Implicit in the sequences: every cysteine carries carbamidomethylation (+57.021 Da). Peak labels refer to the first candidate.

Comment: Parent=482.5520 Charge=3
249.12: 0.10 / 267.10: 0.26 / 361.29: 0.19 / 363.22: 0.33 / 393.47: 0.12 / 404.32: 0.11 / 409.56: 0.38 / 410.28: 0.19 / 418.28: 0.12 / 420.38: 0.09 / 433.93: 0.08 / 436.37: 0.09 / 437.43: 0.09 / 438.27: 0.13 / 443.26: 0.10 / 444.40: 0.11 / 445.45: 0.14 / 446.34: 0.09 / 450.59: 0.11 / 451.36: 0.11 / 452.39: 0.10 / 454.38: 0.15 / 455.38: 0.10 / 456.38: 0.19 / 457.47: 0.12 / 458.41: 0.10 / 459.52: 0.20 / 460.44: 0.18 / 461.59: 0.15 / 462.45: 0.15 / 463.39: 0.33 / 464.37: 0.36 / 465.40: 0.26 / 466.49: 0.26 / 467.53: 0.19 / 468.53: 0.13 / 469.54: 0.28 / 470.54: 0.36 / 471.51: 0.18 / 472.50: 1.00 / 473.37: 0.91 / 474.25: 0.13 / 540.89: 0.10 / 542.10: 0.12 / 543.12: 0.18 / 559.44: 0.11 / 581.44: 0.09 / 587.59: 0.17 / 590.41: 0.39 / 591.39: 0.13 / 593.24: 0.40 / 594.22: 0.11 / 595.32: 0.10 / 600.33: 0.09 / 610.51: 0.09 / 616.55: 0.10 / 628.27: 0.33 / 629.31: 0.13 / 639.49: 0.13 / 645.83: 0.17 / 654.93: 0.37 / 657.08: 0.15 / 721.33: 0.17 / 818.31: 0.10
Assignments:
363.22: y_3 +GMR
593.24: y_5 +DD
721.33: y_6 +K
361.29: y_6 2+
818.31: y_7 +P
409.56: y_7 2+
540.89: y_9 2+ +DF
590.41: y_10 2+ +V
654.93: y_11 2+ +E
267.10: b_2 +HE
628.27: b_5 +VDF
249.12: b_2-H2O
594.22: y_5 isotope
629.31: b_5 isotope
Match: HEVDFPKDDGMR [very strong, 99%]
Elemental formula: C61H92N18O21S
Mass error: -4.4 ppm
Measured neutral mass: 1444.634 Da

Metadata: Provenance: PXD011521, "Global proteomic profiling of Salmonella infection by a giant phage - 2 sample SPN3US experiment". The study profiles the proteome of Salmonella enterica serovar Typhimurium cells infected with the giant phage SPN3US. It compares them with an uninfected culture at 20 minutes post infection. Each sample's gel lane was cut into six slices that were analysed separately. The protease used was trypsin. Tandem mass spectra were obtained on LTQ Orbitrap Velos. Low-resolution MS/MS; allow 0.5 m/z on fragment masses.